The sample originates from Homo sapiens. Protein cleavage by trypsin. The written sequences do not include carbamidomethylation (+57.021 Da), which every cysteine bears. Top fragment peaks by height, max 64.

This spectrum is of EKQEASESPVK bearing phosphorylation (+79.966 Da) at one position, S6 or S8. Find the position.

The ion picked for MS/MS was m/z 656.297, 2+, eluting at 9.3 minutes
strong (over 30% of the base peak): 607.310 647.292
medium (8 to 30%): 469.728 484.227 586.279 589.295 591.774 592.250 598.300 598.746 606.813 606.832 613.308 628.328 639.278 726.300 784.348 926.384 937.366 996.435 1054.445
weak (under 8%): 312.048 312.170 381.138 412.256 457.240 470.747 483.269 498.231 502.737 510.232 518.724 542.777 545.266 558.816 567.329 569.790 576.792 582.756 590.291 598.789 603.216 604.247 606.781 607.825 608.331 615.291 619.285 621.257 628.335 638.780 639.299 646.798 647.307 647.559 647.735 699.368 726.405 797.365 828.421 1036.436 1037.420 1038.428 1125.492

The site is S8, that is, EKQEASES[Phospho]PVK. S8, not S6, is consistent with y4 at 510.232 and y5 at 639.278.

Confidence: confident, 98%
Peak assignments: 607.310 precursor-H3PO4 2+, 647.292 precursor-H2O 2+, 1054.445 y9, 926.384 y8, 628.328 y6-H3PO4, 726.300 y6, 591.774 y10 2+, 639.278 y5, 784.348 b7-H2O, 586.279 b5, 699.368 y7-H3PO4, 828.421 y8-H3PO4, 1038.428 y9-NH3 M+1, 621.257 y5-H2O, 1037.420 y9-NH3, 412.256 y4-H3PO4, 1036.436 y9-H2O, 510.232 y4, 542.777 y10-H3PO4 2+, 457.240 internal KQEA, 518.724 y9-H2O 2+